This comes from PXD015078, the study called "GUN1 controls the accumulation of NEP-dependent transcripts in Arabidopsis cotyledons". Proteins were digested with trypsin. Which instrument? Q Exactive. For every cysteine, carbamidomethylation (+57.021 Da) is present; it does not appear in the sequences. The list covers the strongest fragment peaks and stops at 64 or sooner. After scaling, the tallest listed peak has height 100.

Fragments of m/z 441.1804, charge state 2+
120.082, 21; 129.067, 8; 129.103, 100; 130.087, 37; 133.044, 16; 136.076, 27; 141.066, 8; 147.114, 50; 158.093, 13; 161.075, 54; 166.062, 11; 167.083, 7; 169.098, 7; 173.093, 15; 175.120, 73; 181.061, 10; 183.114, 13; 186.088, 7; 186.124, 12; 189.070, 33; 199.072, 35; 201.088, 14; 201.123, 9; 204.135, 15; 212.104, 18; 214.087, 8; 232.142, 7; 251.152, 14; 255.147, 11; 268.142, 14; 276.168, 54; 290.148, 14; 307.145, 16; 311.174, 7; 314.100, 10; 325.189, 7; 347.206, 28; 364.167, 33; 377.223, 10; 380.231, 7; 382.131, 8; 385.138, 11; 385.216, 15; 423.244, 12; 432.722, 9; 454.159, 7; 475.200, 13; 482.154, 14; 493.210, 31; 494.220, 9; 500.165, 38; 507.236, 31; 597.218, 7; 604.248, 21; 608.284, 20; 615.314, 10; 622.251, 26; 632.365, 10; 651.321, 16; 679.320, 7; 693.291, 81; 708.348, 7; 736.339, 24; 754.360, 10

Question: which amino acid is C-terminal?
It is lysine (K).

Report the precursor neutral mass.
Subtract 1.00728 from the m/z and multiply the result by 2: 880.346 Da.

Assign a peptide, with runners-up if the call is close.
#1 GMAEEGCK (confidence 99%)

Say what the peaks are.
129.103 (y1-H2O), 693.291 (y6), 161.075 (a2), 147.114 (y1), 130.087 (y1-NH3), 189.070 (b2), 364.167 (y3), 493.210 (y4), 622.251 (y5), 604.248 (y5-H2O), 133.044 (immonium C(cam)), 307.145 (y2), 475.200 (y4-H2O)

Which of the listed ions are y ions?
y1, y2, y3, y4, y5 and y6.

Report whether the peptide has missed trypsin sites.
None.

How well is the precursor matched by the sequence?
We calculate m/z 441.1782, so the error is +4.9 ppm.